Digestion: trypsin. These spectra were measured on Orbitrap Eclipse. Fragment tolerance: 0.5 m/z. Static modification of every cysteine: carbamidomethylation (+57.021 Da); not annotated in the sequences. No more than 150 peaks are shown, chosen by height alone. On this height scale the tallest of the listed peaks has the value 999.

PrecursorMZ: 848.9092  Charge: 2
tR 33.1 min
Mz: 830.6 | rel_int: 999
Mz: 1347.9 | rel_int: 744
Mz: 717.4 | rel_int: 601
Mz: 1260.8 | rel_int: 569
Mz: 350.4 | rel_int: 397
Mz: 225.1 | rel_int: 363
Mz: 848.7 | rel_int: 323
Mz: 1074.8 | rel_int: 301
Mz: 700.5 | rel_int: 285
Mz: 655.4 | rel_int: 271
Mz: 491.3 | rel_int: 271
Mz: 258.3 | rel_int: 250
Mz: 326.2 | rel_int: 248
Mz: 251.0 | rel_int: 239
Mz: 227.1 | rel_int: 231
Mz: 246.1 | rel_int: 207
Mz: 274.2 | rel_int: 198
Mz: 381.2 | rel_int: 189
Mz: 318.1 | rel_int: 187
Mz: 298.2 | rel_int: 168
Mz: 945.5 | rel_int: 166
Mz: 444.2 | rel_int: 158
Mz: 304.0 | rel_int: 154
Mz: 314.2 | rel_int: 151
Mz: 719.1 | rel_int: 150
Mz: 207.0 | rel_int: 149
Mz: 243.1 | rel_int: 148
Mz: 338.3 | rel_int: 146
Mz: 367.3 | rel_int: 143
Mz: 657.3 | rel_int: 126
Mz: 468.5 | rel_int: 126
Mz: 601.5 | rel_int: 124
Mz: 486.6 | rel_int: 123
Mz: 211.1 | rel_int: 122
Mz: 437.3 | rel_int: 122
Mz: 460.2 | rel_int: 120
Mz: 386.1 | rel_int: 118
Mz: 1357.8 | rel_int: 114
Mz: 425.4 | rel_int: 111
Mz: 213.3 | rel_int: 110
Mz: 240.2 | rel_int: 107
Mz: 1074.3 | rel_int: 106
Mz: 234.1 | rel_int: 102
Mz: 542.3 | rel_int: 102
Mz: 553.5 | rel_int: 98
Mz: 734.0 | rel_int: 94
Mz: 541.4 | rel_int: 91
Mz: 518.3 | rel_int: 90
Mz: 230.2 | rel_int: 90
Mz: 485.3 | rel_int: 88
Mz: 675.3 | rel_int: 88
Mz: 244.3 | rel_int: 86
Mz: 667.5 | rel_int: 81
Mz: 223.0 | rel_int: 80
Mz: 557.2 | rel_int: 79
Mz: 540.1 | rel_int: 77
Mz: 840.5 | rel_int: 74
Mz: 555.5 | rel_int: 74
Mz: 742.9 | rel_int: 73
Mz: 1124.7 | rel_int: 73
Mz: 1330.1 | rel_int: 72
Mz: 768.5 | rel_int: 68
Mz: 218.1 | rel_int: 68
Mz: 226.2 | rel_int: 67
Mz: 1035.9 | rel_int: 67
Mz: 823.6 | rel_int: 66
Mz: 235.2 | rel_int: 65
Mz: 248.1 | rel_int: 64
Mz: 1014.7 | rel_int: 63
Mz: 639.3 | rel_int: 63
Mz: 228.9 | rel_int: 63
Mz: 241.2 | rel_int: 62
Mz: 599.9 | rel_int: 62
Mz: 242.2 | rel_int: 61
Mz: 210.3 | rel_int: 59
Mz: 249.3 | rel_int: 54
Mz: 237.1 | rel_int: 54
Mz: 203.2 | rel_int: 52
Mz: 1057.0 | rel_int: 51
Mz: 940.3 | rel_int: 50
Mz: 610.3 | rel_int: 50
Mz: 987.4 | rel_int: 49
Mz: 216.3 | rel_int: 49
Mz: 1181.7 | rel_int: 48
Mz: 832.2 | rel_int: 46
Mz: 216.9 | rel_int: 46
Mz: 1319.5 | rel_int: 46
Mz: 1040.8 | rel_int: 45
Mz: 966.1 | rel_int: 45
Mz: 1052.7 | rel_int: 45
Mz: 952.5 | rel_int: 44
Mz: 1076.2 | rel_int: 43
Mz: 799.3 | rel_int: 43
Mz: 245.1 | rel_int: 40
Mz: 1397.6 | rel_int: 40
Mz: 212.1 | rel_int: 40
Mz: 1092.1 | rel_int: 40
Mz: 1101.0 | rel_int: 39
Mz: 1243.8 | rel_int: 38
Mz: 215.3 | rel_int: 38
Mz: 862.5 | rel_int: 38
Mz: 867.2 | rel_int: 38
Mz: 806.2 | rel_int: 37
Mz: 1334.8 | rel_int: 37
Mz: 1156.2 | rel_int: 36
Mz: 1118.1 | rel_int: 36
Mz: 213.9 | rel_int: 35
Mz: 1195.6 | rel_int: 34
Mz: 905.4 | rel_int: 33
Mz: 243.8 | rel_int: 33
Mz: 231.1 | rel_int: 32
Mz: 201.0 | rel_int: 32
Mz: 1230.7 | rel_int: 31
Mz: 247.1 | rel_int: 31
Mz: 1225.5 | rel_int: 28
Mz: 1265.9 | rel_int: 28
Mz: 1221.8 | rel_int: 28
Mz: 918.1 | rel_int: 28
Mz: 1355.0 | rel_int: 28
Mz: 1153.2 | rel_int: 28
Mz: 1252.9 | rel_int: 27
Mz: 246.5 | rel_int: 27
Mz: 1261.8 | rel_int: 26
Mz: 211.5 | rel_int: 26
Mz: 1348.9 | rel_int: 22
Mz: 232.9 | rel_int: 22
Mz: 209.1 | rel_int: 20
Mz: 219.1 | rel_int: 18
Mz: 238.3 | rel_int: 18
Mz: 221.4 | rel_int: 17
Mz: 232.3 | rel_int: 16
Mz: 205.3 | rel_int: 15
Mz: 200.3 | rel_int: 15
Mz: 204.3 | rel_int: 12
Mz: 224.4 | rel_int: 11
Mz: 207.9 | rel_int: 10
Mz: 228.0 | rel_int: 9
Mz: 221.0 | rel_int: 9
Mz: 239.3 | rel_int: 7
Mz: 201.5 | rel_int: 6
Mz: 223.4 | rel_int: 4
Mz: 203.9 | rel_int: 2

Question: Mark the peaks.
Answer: b_2 213.3; b_3 350.4; b_4 437.3; y_4 491.3; y_6-NH3 700.5; y_6 717.4; y_7 830.6; y_8 945.5; y_9 1074.8; y_10-NH3 1243.8; y_10 1260.8; y_10 iso1 1261.8; y_11 1347.9; y_11 iso1 1348.9

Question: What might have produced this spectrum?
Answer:
1. VLHSWEDIPEVGCR, 0.99

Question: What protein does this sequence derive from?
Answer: Fer-1-like protein 6 (FER1L6, Q2WGJ9), residues 1531 to 1544.

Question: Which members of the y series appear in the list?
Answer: y4, y6, y7, y8, y9, y10 and y11.

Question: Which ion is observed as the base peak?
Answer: m/z 830.6 represents y_7, namely the last 7 residues (IPEVGCR), charge 1+.